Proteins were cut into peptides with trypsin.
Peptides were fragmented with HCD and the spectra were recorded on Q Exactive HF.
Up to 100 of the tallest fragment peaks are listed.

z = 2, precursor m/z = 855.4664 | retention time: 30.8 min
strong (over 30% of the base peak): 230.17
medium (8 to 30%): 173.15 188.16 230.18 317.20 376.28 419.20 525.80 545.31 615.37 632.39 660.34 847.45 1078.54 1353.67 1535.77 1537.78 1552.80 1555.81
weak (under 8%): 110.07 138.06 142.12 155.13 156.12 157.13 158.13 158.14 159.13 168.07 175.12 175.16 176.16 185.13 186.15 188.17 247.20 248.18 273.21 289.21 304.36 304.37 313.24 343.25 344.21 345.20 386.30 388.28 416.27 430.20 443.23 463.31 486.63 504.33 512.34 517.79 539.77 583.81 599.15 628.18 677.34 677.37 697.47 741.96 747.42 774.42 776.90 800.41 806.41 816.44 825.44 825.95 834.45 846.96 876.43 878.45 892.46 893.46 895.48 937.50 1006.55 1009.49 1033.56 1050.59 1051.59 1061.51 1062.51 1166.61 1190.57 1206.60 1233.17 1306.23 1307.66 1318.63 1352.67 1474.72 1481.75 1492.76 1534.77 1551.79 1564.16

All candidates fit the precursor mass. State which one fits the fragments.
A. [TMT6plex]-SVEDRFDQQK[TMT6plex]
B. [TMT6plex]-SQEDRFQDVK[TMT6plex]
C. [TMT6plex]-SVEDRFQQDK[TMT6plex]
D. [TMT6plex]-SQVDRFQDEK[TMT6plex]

Choice A ([TMT6plex]-SVEDRFDQQK[TMT6plex]). b and y ions matched: 14 for A, 2 for B, 9 for C and 6 for D.

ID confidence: near certain
Matched peaks: 376.28 (y1) | 504.33 (y2) | 632.39 (y3) | 747.42 (y4) | 1050.59 (y6) | 525.80 (y6 2+) | 317.20 (b1) | 416.27 (b2) | 545.31 (b3) | 660.34 (b4) | 816.44 (b5) | 1078.54 (b7) | 539.77 (b7 2+) | 1206.60 (b8) | 615.37 (y3-NH3) | 1033.56 (y6-NH3) | 1061.51 (b7-NH3) | 289.21 (a1) | 388.28 (a2) | 846.96 (precursor-NH3 2+) | 419.20 (int DRF) | 230.17 (tag ion) | 1051.59 (y6 isotope)